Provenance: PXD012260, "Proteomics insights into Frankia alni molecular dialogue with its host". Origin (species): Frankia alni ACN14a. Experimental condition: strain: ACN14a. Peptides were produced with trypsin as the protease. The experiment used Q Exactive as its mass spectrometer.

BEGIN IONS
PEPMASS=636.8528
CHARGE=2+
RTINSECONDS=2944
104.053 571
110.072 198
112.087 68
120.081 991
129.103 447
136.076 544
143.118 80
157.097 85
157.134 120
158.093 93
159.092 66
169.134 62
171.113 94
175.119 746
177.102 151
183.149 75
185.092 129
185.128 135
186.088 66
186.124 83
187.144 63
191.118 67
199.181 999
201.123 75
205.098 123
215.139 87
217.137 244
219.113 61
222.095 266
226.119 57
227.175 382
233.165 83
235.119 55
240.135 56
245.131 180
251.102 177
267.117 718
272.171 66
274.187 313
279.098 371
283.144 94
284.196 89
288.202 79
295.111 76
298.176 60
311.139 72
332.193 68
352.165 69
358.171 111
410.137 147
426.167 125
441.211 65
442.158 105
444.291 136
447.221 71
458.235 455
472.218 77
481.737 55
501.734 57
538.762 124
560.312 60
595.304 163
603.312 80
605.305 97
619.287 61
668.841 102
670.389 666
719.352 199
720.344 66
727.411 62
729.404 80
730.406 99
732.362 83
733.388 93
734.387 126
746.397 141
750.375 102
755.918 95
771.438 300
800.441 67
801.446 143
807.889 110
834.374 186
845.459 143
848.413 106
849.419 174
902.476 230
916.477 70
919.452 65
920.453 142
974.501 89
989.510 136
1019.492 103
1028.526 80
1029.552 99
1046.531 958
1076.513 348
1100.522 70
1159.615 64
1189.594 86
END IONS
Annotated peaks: y1 = 175.119 | y2 = 288.202 | y4 = 444.291 | y6 = 670.389 | y7 = 771.438 | y8 = 902.476 | y9 = 989.510 | y10 = 1046.531 | y11 = 1159.615 | b2 = 227.175 | b3 = 284.196 | b6 = 603.312 | y1-NH3 = 158.093 | y10-H2O = 1028.526 | a2 = 199.181 | M immonium = 104.053 | R-NH3 immonium = 112.087
Interpretation: LLGSMTPEGVLR
Assignment confidence: 99%
Chemical formula: C55H97N15O17S
Theoretical neutral mass: 1271.6908 Da
Precursor error: +0.2 ppm
Explained intensity: 32%
Cleavages seen: 9 of 11
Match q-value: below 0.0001
From protein: N-acetyltransferase domain-containing protein (FRAAL6875, Q0RAP3)
Residues: 201-212
Taxon: Frankia alni
Probably co-isolated: GFFADGSSLDVR/2 at m/z 635.81, with b2 = 205.098 | y2 = 274.187 | b3 = 352.165 | y7 = 733.388 | y8 = 848.413 | y9 = 919.452